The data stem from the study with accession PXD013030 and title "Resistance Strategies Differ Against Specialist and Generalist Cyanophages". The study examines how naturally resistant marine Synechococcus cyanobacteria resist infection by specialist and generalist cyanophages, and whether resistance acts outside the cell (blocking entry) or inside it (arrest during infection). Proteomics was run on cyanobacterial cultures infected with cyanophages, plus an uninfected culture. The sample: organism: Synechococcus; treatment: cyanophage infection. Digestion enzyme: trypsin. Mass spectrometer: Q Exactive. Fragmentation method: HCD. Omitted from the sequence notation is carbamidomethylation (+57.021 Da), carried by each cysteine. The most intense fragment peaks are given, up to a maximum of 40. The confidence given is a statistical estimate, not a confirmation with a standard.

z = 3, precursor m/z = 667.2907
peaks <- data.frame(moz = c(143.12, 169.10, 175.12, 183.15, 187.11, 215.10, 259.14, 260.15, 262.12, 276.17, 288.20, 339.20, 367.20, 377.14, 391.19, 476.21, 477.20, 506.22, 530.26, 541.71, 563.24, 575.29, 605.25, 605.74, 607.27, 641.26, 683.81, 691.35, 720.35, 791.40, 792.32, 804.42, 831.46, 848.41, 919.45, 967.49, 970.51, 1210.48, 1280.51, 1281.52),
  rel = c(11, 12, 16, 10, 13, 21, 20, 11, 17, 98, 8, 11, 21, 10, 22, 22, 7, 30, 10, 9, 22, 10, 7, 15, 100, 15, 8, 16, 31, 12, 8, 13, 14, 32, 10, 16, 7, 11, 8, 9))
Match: VDFNVPLNEAGAITDDTR with an iron(III) ion in place of three protons (+52.911 Da) (unlocalised), highly likely
Observed mass: 1998.850 Da
Assigned peaks: 175.12 y1 | 187.11 a2 | 215.10 b2 | 259.14 y2-NH3 | 262.12 internal FN | 276.17 y2 | 377.14 internal DFN | 391.19 y3 | 476.21 b4 | 506.22 y4 | 575.29 b5 | 607.27 y5 | 720.35 y6 | 791.40 y7 | 848.41 y8 | 919.45 y9 | 1280.51 b12